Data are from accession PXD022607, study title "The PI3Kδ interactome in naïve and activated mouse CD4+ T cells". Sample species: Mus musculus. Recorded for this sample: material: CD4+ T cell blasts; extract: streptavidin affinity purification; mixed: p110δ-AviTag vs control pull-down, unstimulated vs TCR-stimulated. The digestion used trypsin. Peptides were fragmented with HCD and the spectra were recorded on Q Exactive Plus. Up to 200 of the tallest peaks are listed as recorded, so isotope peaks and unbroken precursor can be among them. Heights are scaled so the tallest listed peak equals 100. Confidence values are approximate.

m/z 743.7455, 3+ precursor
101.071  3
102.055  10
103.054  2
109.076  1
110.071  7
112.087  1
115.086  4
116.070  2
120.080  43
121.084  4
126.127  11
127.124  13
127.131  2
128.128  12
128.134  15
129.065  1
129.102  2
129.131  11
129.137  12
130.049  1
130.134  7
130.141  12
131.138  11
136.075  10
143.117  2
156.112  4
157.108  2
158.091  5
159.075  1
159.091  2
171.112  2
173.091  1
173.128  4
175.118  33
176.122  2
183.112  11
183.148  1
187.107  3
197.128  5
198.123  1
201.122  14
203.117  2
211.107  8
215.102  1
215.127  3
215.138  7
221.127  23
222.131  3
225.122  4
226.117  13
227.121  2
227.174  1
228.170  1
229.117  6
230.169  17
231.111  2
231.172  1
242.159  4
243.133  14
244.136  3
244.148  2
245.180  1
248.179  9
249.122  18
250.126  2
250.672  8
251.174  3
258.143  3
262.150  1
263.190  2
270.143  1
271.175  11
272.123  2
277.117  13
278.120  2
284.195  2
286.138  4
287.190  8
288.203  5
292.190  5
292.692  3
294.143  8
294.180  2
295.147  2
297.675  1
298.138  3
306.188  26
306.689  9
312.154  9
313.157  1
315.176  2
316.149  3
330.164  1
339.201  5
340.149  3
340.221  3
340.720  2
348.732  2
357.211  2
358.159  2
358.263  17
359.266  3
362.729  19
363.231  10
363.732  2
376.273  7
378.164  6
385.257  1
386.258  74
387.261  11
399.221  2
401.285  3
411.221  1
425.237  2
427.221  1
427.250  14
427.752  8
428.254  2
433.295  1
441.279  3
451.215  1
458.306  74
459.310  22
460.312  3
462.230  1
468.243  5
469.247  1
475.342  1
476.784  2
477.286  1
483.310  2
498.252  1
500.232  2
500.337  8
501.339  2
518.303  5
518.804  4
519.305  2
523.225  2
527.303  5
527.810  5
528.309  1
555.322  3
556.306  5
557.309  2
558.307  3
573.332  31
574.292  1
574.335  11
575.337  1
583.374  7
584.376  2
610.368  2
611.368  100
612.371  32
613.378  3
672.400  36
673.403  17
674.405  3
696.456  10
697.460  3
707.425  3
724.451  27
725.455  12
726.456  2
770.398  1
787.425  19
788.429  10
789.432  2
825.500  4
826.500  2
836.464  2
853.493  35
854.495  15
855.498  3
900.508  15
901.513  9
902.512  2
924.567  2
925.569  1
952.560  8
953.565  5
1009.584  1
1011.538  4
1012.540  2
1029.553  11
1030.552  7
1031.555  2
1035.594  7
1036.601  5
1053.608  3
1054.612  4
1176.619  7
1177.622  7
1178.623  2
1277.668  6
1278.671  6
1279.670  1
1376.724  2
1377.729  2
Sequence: [TMT6plex]-GVPQIEVTFEIDVN[Deamidated]GILR
Reliability: 0.50
Other possibilities: [TMT6plex]-GVPQIEVTFEIDVN[Deamidated]GIIR (prob. 0.50)
Measured neutral mass: 2228.215 Da
Assigned peaks under the best match:
y1: 175.118
y2: 288.203
y3: 401.285
y4: 458.306
y5: 573.332
y6: 672.400
y7: 787.425
y8: 900.508
y9: 1029.553
y10: 1176.619
y11: 1277.668
y12: 1376.724
b1: 287.190
b2: 386.258
b3: 483.310
b4: 611.368
b5: 724.451
b6: 853.493
b7: 952.560
b8: 1053.608
y1-H2O: 157.108
y1-NH3: 158.091
y2-NH3: 271.175
y4-NH3: 441.279
y5-NH3: 556.306
y7-NH3: 770.398
y9-H2O: 1011.538
b5-NH3: 707.425
b6-NH3: 836.464
b8-H2O: 1035.594
a2: 358.263
a4: 583.374
a5: 696.456
a6: 825.500
a7: 924.567
int. GI-CO: 143.117
int. GI: 171.112
int. VT-CO: 173.128
int. VT-H2O: 183.112
int. DV-CO: 187.107
int. VP: 197.128
int. PQ-CO: 198.123
int. VT: 201.122
int. EV-H2O: 211.107
int. DV: 215.102
int. IE-CO: 215.138
int. TF-CO: 221.127
int. IE-H2O: 225.122
int. PQ: 226.117
int. IL: 227.174
int. EV: 229.117
int. TF-H2O: 231.111
int. IE: 243.133
int. TF: 249.122
int. VN[Deamidated]G: 272.123
int. FE: 277.117
int. GIL: 284.195
int. N[Deamidated]GI: 286.138
int. EVT-H2O: 312.154
int. EVT: 330.164
int. PQI: 339.201
int. EID-H2O: 340.149
int. EID: 358.159
int. TFE: 378.164
int. N[Deamidated]GIL: 399.221
int. PQIE: 468.243
imm. Q: 101.071
imm. E: 102.055
imm. R-NH3: 112.087
imm. F: 120.080
tag ion: 230.169
tag reporter: 126.127
tag reporter: 127.124
tag reporter: 127.131
tag reporter: 128.128
tag reporter: 128.134
tag reporter: 129.131
tag reporter: 129.137
tag reporter: 130.134
tag reporter: 130.141
tag reporter: 131.138
imm. F M+1: 121.084
y1 M+1: 176.122
int. TF-CO M+1: 222.131
int. PQ M+1: 227.121
tag ion M+1: 231.172
int. IE M+1: 244.136
int. TF M+1: 250.126
int. FE M+1: 278.120
int. EVT-H2O M+1: 313.157
a2 M+1: 359.266
b2 M+1: 387.261
y4 M+1: 459.310
y4 M+2: 460.312
int. PQIE M+1: 469.247
y5-NH3 M+1: 557.309
y5 M+1: 574.335
y5 M+2: 575.337
a4 M+1: 584.376
b4 M+1: 612.371
b4 M+2: 613.378
y6 M+1: 673.403
y6 M+2: 674.405
a5 M+1: 697.460
b5 M+1: 725.455
b5 M+2: 726.456
y7 M+1: 788.429
y7 M+2: 789.432
a6 M+1: 826.500
b6 M+1: 854.495
b6 M+2: 855.498
y8 M+1: 901.513
y8 M+2: 902.512
a7 M+1: 925.569
b7 M+1: 953.565
y9-H2O M+1: 1012.540
y9 M+1: 1030.552
y9 M+2: 1031.555
b8-H2O M+1: 1036.601
b8 M+1: 1054.612
y10 M+1: 1177.622
y10 M+2: 1178.623
y11 M+1: 1278.671
y11 M+2: 1279.670
y12 M+1: 1377.729